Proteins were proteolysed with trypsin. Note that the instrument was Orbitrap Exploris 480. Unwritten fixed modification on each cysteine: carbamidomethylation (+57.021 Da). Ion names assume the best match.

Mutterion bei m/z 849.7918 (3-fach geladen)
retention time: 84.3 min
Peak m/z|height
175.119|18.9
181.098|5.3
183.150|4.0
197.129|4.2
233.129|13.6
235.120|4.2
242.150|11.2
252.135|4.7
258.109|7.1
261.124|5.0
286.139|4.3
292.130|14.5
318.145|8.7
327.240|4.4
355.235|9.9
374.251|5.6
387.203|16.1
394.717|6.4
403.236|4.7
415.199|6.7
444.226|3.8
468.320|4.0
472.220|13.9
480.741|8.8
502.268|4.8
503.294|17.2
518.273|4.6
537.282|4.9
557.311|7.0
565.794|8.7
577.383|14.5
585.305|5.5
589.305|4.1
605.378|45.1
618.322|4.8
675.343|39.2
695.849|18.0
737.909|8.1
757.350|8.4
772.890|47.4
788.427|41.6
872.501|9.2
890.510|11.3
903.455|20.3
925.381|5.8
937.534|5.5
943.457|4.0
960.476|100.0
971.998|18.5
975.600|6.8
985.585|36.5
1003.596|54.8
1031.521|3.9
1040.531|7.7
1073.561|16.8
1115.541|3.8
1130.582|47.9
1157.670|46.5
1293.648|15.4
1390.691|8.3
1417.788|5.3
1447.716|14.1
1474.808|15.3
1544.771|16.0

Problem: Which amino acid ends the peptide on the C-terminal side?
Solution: R, that is, arginine.

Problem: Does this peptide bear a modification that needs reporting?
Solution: No modifications to list.

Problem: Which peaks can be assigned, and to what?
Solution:
  960.476 y9
  1003.596 b10
  1130.582 y11
  772.890 y15^2
  1157.670 b12
  605.378 b6
  788.427 y7
  675.343 y6
  985.585 b10-18
  903.455 y8
  175.119 y1
  971.998 y19^2
  695.849 y13^2
  503.294 y4
  1073.561 y10
  1544.771 y15
  1293.648 y12
  1474.808 b15
  577.383 a6
  1447.716 y14
  472.220 int(PGPYG)
  233.129 int(PY-28)
  890.510 b9
  242.150 b3
  355.235 b4
  872.501 b9-18
  480.741 y9^2
  318.145 int(GPY)
  565.794 y11^2
  1390.691 y13
  737.909 b15^2
  1040.531 y20^2
  975.600 a10
  415.199 int(PGPY)
  394.717 y7^2
  374.251 y3
  585.305 int(PGPYGI)
  1417.788 b14
  261.124 int(PY)
  537.282 y10^2
  618.322 y5
  252.135 int(PGP)
  327.240 a4
  286.139 int(PTS)
  235.120 int(HP)
  468.320 b5
  943.457 y9-17
  1031.521 y20-18^2

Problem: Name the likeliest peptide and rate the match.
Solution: AGILLHPTSLPGPYGIGDIGDEAKR
How sure: 99%

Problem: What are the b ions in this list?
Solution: b3, b4, b5, b6, b9, b10, b12, b14 and b15.

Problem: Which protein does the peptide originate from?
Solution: 4-alpha-glucanotransferase (STA11, Q9FDV9), residues 86 to 110; the same sequence is also encoded elsewhere (other genes: 1).

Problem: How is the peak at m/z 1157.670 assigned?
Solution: The annotation at m/z 1157.670 is b12, which stands for the first 12 residues (AGILLHPTSLPG), charge 1+.

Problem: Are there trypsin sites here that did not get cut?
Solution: 1 missed, following K24.